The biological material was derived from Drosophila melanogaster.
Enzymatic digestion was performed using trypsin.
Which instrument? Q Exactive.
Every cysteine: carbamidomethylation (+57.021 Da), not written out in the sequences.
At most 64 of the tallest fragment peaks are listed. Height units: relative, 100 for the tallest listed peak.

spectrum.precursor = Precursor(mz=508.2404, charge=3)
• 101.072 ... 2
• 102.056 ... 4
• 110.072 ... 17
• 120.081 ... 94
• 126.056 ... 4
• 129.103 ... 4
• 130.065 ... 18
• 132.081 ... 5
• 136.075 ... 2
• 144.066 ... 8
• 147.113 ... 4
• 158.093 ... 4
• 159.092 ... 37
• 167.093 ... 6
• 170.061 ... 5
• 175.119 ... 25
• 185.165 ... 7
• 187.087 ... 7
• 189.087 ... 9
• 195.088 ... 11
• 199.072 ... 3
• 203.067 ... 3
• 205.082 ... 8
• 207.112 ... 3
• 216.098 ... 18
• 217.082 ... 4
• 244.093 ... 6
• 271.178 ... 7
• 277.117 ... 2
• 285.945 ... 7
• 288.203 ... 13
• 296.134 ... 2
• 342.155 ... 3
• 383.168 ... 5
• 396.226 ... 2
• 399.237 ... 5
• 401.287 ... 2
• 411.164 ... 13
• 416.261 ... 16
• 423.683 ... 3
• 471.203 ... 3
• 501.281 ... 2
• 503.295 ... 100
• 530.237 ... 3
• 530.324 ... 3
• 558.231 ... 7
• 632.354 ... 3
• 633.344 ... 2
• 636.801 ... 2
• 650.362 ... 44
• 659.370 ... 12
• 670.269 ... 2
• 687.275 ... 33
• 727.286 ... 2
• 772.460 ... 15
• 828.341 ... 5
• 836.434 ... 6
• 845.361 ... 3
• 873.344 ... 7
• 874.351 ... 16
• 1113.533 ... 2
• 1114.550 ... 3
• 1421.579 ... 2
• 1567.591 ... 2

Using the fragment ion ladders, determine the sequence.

At charge 3+, a precursor m/z of 508.2404 gives a neutral mass of 1521.699 Da.

y series (read from the C-terminus; start 19.018, water plus a proton):
y1 175.119: +156.101 = R
y2 288.203: +113.084 = L/I
y3 416.261: +128.058 = Q
y4 503.295: +87.034 = S
y5 650.362: +147.067 = F
y6 836.434: +186.072 = W
Last y -> MH+ (whole peptide): 686.27 = residues left unassigned

We read the b series from the N-terminus, starting from a proton (1.007):
b2 217.082: +216.075 = tentatively D + T, or E + S, order unknown
b4 411.164: +194.082 = tentatively G + H, order unknown
b5 558.231: +147.067 = F
b6 687.275: +129.044 = E
b7 873.344: +186.069 = W

Reading, N- to C-terminus: {216.075}{194.082}FEWFSQLR (unresolved stretches are given as masses). Each L may be isoleucine.

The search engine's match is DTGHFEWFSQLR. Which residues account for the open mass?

DT weighs 216.075, for the gap of 216.075.
GH weighs 194.080, for the gap of 194.082.
Total: 1521.700 Da calculated, 1521.699 Da from the precursor.

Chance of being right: 0.99
Fragment annotation:
- 175.119: y1
- 288.203: y2
- 416.261: y3
- 503.295: y4
- 650.362: y5
- 836.434: y6
- 217.082: b2
- 411.164: b4
- 558.231: b5
- 687.275: b6
- 873.344: b7
- 158.093: y1-NH3
- 271.178: y2-NH3
- 399.237: y3-NH3
- 632.354: y5-H2O
- 199.072: b2-H2O
- 189.087: a2
- 383.168: a4
- 530.237: a5
- 845.361: a7
- 167.093: int. GH-CO
- 195.088: int. GH
- 216.098: int. SQ
- 277.117: int. FE
- 296.134: int. TGH
- 342.155: int. GHF
- 101.072: Imm-Q
- 102.056: Imm-E
- 110.072: Imm-H
- 120.081: Imm-F
- 159.092: Imm-W